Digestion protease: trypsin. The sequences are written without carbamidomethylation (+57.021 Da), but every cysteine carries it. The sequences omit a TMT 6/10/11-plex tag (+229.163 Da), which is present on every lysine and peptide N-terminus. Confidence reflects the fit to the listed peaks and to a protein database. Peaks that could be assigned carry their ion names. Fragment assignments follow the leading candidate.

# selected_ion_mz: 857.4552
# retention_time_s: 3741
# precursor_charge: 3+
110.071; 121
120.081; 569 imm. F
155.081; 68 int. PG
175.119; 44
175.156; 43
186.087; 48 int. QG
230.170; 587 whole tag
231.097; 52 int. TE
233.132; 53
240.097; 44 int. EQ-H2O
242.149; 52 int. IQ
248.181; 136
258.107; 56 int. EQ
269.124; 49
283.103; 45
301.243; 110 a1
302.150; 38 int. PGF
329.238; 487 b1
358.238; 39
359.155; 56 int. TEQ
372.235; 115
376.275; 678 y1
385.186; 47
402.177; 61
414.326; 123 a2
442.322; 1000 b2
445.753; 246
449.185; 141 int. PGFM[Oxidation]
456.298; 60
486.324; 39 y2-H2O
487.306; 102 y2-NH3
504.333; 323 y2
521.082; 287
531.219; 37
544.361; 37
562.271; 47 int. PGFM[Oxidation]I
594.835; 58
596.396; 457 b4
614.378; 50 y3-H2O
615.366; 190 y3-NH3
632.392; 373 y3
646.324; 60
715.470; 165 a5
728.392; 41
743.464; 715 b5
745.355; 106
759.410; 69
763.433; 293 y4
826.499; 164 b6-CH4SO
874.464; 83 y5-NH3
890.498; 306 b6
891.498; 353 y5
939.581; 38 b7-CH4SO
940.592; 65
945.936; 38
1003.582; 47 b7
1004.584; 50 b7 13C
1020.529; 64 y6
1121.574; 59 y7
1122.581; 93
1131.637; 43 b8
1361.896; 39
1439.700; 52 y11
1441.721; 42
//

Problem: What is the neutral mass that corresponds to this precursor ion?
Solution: The m/z less the proton mass (1.00728), all multiplied by 3, is 2569.344 Da.

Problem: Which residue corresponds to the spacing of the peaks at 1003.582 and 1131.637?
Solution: Gap: 128.055 | Match: glutamine (Q) | Residue mass: 128.059

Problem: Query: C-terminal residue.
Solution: K = lysine.

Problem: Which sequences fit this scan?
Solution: {"VIPGFM[Oxidation]IQGGGFTEQMQQK": 0.99}

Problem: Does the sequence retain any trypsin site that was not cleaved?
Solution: Missed cleavages: none.

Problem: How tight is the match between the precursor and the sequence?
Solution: Against the calculated m/z of 857.4552, the error is 0.0 ppm.

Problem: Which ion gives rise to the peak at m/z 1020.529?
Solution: m/z 1020.529: y6, the last 6 residues (EQMQQK), charge 1+.

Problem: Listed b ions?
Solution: b1, b2, b4, b5, b6, b7 and b8.